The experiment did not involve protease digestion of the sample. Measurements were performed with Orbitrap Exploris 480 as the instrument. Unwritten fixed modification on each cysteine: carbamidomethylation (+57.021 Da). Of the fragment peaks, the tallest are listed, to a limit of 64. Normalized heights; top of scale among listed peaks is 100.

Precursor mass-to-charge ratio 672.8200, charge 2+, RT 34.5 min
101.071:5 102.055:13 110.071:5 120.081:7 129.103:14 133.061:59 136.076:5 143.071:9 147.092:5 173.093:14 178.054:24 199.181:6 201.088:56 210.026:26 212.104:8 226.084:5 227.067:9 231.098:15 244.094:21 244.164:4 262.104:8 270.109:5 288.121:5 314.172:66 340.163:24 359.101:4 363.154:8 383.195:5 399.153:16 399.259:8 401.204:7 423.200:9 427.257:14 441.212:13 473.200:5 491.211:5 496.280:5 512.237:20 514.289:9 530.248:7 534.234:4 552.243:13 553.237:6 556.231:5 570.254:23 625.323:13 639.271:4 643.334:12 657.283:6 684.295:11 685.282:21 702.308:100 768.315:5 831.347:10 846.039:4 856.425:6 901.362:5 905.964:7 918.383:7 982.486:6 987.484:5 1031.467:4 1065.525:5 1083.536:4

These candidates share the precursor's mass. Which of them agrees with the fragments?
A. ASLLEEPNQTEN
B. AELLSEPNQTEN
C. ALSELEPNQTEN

Select B (AELLSEPNQTEN). How many b and y ions does each candidate match? 10 for A, 15 for B and 11 for C.

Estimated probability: 99%
Identified fragments:
y1 +N 133.061
y2 +E 262.104
y3 +T 363.154
y4 +Q 491.211
y6 +PN 702.308
y7 +E 831.347
y8 +S 918.383
y9 +L 1031.467
b2 +AE 201.088
b3 +L 314.172
b4 +L 427.257
b5 +S 514.289
b6 +E 643.334
b9 +PNQ 982.486
b10 +T 1083.536
y2-H2O 244.094
y4-H2O 473.200
y6-H2O 684.295
y6-NH3 685.282
y8-NH3 901.362
b5-H2O 496.280
b6-H2O 625.323
b10-H2O 1065.525
a2 173.093
a4 399.259
int PN 212.104
int TE 231.098
int PNQ 340.163
int PNQT 441.212
int PNQTE 570.254
Q immonium 101.071
E immonium 102.055